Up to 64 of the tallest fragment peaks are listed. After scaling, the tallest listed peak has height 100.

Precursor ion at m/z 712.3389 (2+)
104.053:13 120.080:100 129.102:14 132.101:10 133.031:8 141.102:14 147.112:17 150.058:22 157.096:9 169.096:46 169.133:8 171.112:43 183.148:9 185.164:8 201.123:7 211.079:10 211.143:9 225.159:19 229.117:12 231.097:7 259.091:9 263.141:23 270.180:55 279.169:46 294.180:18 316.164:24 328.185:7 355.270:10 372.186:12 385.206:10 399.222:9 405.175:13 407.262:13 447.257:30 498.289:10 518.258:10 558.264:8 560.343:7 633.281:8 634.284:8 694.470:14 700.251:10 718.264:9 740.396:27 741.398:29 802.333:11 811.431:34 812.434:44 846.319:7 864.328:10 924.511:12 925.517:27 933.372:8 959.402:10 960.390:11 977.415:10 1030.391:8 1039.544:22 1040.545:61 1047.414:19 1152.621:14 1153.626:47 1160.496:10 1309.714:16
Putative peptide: EEFDNTQLPAFL (highly likely)
Molecular formula: C65H94N14O22; Calculated monoisotopic mass: 1422.6667 Da; Mass error: -2.4 ppm; Share of listed intensity explained: 25%; Backbone bonds with an ion: 5 of 11; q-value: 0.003; From protein: Uncharacterized protein LOC116290139 (LOC116290139, A0A6P8H980); Position in protein: 347-358; Observed mass: 1422.663 Da; Residues whose order the peaks leave open: F3-Q7, P9-A10
Peaks accounted for: 132.10 [y1], 279.17 [y2], 447.26 [y4], 560.34 [y5], 259.09 [b2], 864.33 [b7], 977.42 [b8], 718.26 [b6-H2O], 846.32 [b7-H2O], 959.40 [b8-H2O], 960.39 [b8-NH3], 231.10 [a2], 316.16 [int. PAF], 120.08 [imm F]

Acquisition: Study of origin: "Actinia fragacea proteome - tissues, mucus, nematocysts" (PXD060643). The sample was prepared from Actinia fragacea. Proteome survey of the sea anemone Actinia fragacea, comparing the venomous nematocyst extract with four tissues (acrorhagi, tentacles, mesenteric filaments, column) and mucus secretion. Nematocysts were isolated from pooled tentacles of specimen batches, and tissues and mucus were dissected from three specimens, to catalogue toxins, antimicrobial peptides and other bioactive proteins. Peptides were produced with trypsin as the protease. MS2 spectra: HCD, acquired on Q Exactive HF.